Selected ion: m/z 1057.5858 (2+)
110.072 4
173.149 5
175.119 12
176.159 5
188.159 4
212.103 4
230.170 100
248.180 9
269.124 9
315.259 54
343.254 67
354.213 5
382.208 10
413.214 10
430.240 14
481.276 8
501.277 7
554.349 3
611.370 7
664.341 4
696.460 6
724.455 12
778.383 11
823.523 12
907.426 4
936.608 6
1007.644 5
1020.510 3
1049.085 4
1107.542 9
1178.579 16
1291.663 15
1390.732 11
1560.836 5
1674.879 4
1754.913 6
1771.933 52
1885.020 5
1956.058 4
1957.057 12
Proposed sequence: (tmt)-LPNGLVIASLENYAPASR
P(correct): 0.99
Mods: a TMT 6/10/11-plex tag on the N-terminus
Precursor mass error: -7.8 ppm
Share of listed intensity explained: 90%
Bond coverage: 15 of 17
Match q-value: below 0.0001
Observed mass: 2113.157 Da
Residues whose order the peaks leave open: P15-S17
Fragment assignments: y1 at 175.119 | internal PN at 212.103 | whole tag at 230.170 | internal PNG at 269.124 | a1 at 315.259 | b1 at 343.254 | internal PNGL at 382.208 | y4-NH3 at 413.214 | y4 at 430.240 | internal PNGLV at 481.276 | y5 at 501.277 | b3 at 554.349 | b4 at 611.370 | y6 at 664.341 | a5 at 696.460 | b5 at 724.455 | y7 at 778.383 | b6 at 823.523 | y8 at 907.426 | b7 at 936.608 | b8 at 1007.644 | y9 at 1020.510 | precursor-NH3++ at 1049.085 | y10 at 1107.542 | y11 at 1178.579 | y12 at 1291.663 | y13 at 1390.732 | y15 at 1560.836 | y16 at 1674.879 | y17-NH3 at 1754.913 | y17 at 1771.933

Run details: Organism: Equus caballus. Proteins were proteolysed with trypsin. Acquisition instrument: Q Exactive HF.